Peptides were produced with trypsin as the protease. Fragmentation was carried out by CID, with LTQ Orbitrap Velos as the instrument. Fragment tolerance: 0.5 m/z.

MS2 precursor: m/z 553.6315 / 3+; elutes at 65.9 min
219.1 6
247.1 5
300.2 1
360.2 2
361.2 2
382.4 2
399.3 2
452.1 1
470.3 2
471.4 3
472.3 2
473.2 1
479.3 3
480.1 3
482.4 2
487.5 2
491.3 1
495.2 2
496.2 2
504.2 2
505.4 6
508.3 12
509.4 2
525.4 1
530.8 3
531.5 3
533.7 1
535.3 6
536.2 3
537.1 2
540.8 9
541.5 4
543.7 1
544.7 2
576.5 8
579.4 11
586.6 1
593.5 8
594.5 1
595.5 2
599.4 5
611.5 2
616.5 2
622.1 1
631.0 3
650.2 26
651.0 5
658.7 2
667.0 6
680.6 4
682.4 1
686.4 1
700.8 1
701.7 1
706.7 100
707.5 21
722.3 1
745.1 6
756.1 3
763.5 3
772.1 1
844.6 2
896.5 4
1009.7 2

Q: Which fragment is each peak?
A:
399.3,b4
470.3,b5
505.4,b10^2+
508.3,y4
509.4,y4 M+1
530.8,y10^2+
540.8,b11^2+
576.5,b12^2+
579.4,y5
599.4,b6
631.0,y12^2+
650.2,b13^2+
680.6,y13^2+
745.1,y14^2+
763.5,y7
896.5,b9
1009.7,b10

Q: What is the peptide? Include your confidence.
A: AVEVAESPIIAAFDAR (confidence 0.99)

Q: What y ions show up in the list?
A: y4, y5, y7, y10, y12, y13 and y14.

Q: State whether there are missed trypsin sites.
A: The peptide contains none.

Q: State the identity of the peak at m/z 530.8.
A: The ion y10^2+ gives the peak at m/z 530.8; it corresponds to the last 10 residues (SPIIAAFDAR), charge 2+.